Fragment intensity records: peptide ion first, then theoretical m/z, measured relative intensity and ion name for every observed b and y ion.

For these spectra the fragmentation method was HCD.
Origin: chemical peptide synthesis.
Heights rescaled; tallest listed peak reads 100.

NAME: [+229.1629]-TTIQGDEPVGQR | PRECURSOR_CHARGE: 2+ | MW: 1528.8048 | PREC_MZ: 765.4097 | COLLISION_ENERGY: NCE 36
# Peak m/z	Intensity	label
175.119	23	y1
303.178	3	y2
331.218	24	b1
360.199	6	y3
432.266	28	b2
545.350	27	b3
556.320	86	y5
673.408	26	b4
685.363	100	y6
730.430	6	b5
800.390	4	y7
845.457	96	b6
857.411	22	y8
974.499	62	b7
985.470	26	y9
1071.552	8	b8
1098.554	18	y10
1170.620	13	b9
1199.601	35	y11
1227.642	7	b10
1355.700	14	b11

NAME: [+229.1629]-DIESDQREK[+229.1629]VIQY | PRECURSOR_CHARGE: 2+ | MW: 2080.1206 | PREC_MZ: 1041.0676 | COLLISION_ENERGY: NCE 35
# Peak m/z	Intensity	label
345.197	100	b1
458.281	22	b2
587.324	35	b3
646.880	84	y8(2+)
747.909	30	y10(2+)
780.425	57	b9(2+)
789.383	94	b5
829.959	72	b10(2+)
868.973	76	y12(2+)
879.550	20	y5
886.501	35	b11(2+)
950.531	44	b12(2+)
1292.752	38	y8
1736.938	11	y12

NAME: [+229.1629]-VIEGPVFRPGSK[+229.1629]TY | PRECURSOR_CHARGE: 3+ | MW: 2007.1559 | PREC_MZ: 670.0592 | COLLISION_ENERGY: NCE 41
# Peak m/z	Intensity	label
182.081	4	y1
283.129	3	y2
329.239	100	b1
441.250	10	y6(2+)
442.323	37	b2
519.301	2	y7(2+)
564.342	10	b8(2+)
571.365	35	b3
592.835	2	y8(2+)
628.387	57	b4
640.387	5	y3
641.379	2	b10(2+)
642.369	1	y9(2+)
690.896	3	y10(2+)
719.406	23	y11(2+)
725.440	3	b5
727.419	6	y4
783.927	6	y12(2+)
784.440	15	y5
824.508	15	b6
840.470	12	y13(2+)
881.493	43	y6
971.576	5	b7

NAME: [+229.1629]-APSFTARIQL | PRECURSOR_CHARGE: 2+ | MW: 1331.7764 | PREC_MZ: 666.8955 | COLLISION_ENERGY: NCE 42
# Peak m/z	Intensity	label
132.102	6	y1
260.160	9	y2
301.207	100	b1
373.245	2	y3
398.260	4	b2
480.777	25	b7(2+)
485.292	21	b3
516.795	2	y9(2+)
529.346	5	y4
537.319	3	b8(2+)
600.383	6	y5
601.348	5	b9(2+)
632.361	29	b4
701.430	6	y6
733.408	16	b5
804.445	10	b6
848.499	5	y7
935.531	9	y8
1032.584	45	y9

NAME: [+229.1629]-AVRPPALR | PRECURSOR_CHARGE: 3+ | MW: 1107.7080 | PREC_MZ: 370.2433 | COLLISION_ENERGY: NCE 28
# Peak m/z	Intensity	label
175.119	46	y1
228.650	4	y4(2+)
277.176	41	y5(2+)
278.692	100	b3(2+)
288.203	13	y2
301.207	17	b1
327.218	4	b4(2+)
355.227	4	y6(2+)
359.240	10	y3
400.276	28	b2
404.761	6	y7(2+)
411.263	34	b6(2+)
456.293	46	y4
467.805	37	b7(2+)
553.346	69	y5
556.377	5	b3

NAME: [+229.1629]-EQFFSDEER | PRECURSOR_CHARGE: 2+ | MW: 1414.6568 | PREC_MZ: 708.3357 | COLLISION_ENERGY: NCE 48
# Peak m/z	Intensity	label
175.119	100	y1
304.162	54	y2
359.213	62	b1
433.204	30	y3
487.271	56	b2
548.231	3	y4
634.340	19	b3
635.263	2	y5
781.408	3	b4
782.332	2	y6
868.440	1	b5
929.400	1	y7
983.467	4	b6

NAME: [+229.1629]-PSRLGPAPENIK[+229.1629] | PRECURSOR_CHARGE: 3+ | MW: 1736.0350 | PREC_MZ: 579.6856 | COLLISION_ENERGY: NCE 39
# Peak m/z	Intensity	label
285.682	27	b3(2+)
342.224	3	b4(2+)
370.734	13	b5(2+)
376.276	100	y1
414.255	5	b2
415.253	44	y5(2+)
419.261	16	b6(2+)
454.779	34	b7(2+)
489.360	33	y2
503.306	11	b8(2+)
567.827	40	b9(2+)
603.403	59	y3
624.849	47	b10(2+)
662.401	2	y10(2+)
681.391	13	b11(2+)
705.917	4	y11(2+)
732.445	25	y4
740.462	4	b5
829.498	57	y5
837.514	2	b6
900.535	6	y6
908.552	13	b7
997.588	5	y7
1054.609	7	y8
1134.647	4	b9
1167.693	3	y9
1248.690	4	b10

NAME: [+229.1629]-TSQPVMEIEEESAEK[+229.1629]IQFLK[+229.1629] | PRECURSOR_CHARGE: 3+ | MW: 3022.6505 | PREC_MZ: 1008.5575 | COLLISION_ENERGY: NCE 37
# Peak m/z	Intensity	label
331.218	30	b1
376.276	100	y1
418.250	34	b2
489.360	26	y2
546.308	94	b3
617.918	33	y6(2+)
636.428	28	y3
682.439	9	y7(2+)
717.958	14	y8(2+)
742.430	36	b5
761.474	26	y9(2+)
764.487	37	y4
825.995	12	y10(2+)
873.470	14	b6
877.571	24	y5
890.516	19	y11(2+)
955.038	11	y12(2+)
1011.580	13	y13(2+)
1074.051	14	b15(2+)
1076.101	10	y14(2+)
1115.597	13	b8
1130.593	15	b16(2+)
1141.621	15	y15(2+)
1194.622	14	b17(2+)
1239.682	25	y17(2+)

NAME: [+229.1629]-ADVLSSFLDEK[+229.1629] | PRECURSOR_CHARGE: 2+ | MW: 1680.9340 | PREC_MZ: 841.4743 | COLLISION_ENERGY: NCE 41
# Peak m/z	Intensity	label
301.207	14	b1
376.276	25	y1
416.234	100	b2
505.318	47	y2
515.303	40	b3
620.345	14	y3
628.387	26	b4
715.419	14	b5
733.429	9	y4
802.451	12	b6
880.498	6	y5
949.519	8	b7
967.530	7	y6
1054.562	12	y7
1062.603	4	b8
1167.646	6	y8
1177.630	12	b9
1266.714	3	y9
1306.673	2	b10
1381.741	2	y10

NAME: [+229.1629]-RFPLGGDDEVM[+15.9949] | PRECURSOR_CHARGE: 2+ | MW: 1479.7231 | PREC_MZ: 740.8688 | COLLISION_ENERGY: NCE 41
# Peak m/z	Intensity	label
166.053	33	y1
265.122	7	y2
386.271	11	b1
400.753	1	b5(2+)
429.263	3	b6(2+)
486.777	30	b7(2+)
533.340	5	b2
544.290	100	b8(2+)
608.812	27	b9(2+)
630.393	1	b3
658.346	2	b10(2+)
743.477	3	b4
800.498	1	b5
857.519	3	b6
972.546	15	b7
1087.573	44	b8
1216.616	11	b9

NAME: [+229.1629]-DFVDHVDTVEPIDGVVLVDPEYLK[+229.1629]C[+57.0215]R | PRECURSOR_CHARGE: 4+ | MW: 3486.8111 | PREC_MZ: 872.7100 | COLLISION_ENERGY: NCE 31
# Peak m/z	Intensity	label
175.119	11	y1
345.197	4	b1
422.214	49	b5(2+)
471.748	25	b6(2+)
529.261	59	b7(2+)
579.785	51	b8(2+)
591.334	8	b3
597.829	90	y7(2+)
629.319	19	b9(2+)
655.342	6	y8(2+)
693.841	84	b10(2+)
701.389	10	y16(3+)
704.876	8	y9(2+)
706.361	32	b4
742.367	11	b11(2+)
761.418	14	y10(2+)
798.909	6	b12(2+)
810.953	31	y11(2+)
843.420	17	b5
860.487	12	y12(2+)
884.933	10	b14(2+)
888.998	31	y13(2+)
934.467	9	b15(2+)
942.488	9	b6
946.511	27	y14(2+)
968.555	7	y5
984.002	9	b16(2+)
1003.053	11	y15(2+)
1040.544	8	b17(2+)
1051.579	100	y16(2+)
1057.515	8	b7
1116.101	33	y17(2+)
1165.635	8	y18(2+)
1194.650	43	y7
1216.159	10	y19(2+)
1257.631	7	b9
1273.672	13	y20(2+)
1309.677	14	y8
1386.674	20	b10